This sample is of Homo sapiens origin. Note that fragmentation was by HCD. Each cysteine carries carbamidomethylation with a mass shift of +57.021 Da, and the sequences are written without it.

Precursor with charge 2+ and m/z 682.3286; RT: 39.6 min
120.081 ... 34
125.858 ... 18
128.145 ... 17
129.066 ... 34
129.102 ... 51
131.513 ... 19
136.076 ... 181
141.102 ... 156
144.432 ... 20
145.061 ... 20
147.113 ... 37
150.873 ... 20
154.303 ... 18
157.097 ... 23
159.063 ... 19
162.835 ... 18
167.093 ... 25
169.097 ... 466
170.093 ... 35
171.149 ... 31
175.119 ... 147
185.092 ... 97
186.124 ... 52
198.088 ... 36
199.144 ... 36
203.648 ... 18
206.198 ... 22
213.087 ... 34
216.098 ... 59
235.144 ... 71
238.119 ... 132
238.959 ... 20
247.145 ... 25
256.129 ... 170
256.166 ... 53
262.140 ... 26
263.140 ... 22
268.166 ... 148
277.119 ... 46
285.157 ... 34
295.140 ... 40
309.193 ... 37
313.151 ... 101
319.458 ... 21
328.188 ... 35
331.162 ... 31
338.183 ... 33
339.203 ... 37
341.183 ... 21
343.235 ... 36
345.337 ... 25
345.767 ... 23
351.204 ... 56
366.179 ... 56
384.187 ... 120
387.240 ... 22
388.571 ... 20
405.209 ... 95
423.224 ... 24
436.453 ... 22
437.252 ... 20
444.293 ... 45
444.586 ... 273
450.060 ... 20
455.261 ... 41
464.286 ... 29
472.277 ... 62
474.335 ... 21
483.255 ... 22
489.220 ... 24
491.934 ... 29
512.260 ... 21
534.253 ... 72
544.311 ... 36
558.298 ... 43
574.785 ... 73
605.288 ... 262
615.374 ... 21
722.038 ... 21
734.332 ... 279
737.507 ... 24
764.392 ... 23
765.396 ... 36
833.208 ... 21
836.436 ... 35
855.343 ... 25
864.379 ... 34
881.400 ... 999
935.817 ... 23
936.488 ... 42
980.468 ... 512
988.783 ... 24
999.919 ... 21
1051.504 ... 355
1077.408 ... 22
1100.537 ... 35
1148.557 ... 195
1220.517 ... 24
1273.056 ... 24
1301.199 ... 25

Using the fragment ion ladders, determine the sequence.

Converting the precursor at m/z 682.3286 (2+) to neutral mass gives 1362.643 Da.

y series, reading in from the C-terminus, initial value water plus a proton (19.018):
y1 175.119: +156.101 = R
y3 405.209: +230.090 = possibly E + T, or M + V (order not shown)
y4 534.253: +129.044 = E
y5 605.288: +71.035 = A
y6 734.332: +129.044 = E
y7 881.400: +147.068 = F
y8 980.468: +99.068 = V
y9 1051.504: +71.036 = A
y10 1148.557: +97.053 = P
Interval from the last y ion to the full peptide (MH+): 215.09 = possibly N + T, or Q + S (order not shown)

Here is the b series, read from the N-terminus and starting from a proton (1.007):
b(n) 129.066: +128.059 = possibly Q, or A + G (order not shown)
b(n) 216.098: +87.032 = S
b(n) 313.151: +97.053 = P
b(n) 384.187: +71.036 = A
b(n) 483.255: +99.068 = V

These singly charged ions give only part of the sequence: (128.059 Da)SPAVFEAE(230.090 Da)R.

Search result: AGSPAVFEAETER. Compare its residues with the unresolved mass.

- AG: calculated 128.059, observed 128.059
- TE: calculated 230.090, observed 230.090
The whole peptide comes to 1362.642 Da, against 1362.643 measured.

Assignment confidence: 0.99
Fragment assignments:
| m/z | ion |
|---|---|
| 120.081 | immonium F |
| 129.066 | b2 |
| 141.102 | internal PA-CO |
| 145.061 | internal GS |
| 157.097 | internal SP-CO |
| 169.097 | internal PA |
| 175.119 | y1 |
| 185.092 | internal SP |
| 198.088 | b3-H2O |
| 216.098 | b3 |
| 238.119 | internal SPA-H2O |
| 247.145 | internal VF |
| 256.129 | internal SPA |
| 268.166 | internal PAV |
| 277.119 | internal FE |
| 285.157 | a4 |
| 295.140 | b4-H2O |
| 313.151 | b4 |
| 366.179 | b5-H2O |
| 384.187 | b5 |
| 405.209 | y3 |
| 455.261 | a6 |
| 483.255 | b6 |
| 534.253 | y4 |
| 574.785 | y10++ |
| 605.288 | y5 |
| 734.332 | y6 |
| 864.379 | y7-NH3 |
| 881.400 | y7 |
| 980.468 | y8 |
| 1051.504 | y9 |
| 1148.557 | y10 |